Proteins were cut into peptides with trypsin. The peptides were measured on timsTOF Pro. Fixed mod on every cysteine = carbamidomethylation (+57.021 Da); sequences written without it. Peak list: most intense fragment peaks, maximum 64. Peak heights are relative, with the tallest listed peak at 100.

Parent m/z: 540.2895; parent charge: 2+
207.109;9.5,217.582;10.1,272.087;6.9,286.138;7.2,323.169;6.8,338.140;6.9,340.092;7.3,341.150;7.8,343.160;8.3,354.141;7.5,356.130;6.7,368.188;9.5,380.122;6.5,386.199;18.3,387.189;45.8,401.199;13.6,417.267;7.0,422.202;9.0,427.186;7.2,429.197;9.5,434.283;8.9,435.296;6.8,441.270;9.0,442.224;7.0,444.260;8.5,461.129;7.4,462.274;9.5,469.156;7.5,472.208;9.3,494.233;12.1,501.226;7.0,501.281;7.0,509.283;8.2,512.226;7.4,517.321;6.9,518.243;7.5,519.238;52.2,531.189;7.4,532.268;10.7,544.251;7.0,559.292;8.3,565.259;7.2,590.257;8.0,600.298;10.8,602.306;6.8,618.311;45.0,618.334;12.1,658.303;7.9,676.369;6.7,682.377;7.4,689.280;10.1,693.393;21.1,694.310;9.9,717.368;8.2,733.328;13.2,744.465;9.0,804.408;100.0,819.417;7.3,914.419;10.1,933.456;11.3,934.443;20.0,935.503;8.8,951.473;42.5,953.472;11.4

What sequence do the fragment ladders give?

The 2+ precursor ion, m/z 540.2895, has neutral mass 1078.564 Da.

The y series is read from the C-terminus and starts from water plus a proton (19.018):
y 519.238: +500.220 = an open gap
y 618.311: +99.073 = V
y 717.368: +99.057 = V
y 804.408: +87.040 = S
y 951.473: +147.065 = F
Gap between the last y ion and the whole peptide (MH+): 128.10 = K

b ions: N-terminus first, starting mass one proton (1.007):
b 462.274: +461.267 = an open gap
b 676.369: +214.095 = a gap that fits D + V (order open)
b 933.456: +257.087 = a gap that fits C(+57.02) + P, or E + Q (order open)
What remains between the final b ion and the whole peptide (MH+, less water)? 128.11 = K

Given the precursor mass, the b ion at 676.369 and the y ion at 519.238 break bonds that are 115.03 apart: D

Combined: KFSVVD(257.087 Da)K. These steps give only the mass of each gap.

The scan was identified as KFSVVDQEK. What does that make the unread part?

The gap of 257.087 is QE, calculated 257.101.
Calculated mass 1078.566 Da; observed 1078.564 Da.

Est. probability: 0.99
Fragment assignments: y(4) (519.238); y(5) (618.311); y(6) (717.368); y(7) (804.408); y(8) (951.473); b(4) (462.274); b(6) (676.369); b(8) (933.456); y(3)-H2O (386.199); y(3)-NH3 (387.189); y(4)-H2O (501.226); y(5)-H2O (600.298); y(8)-NH3 (934.443); b(4)-H2O (444.260); internal-VDQ (343.160); internal-SVVD (401.199)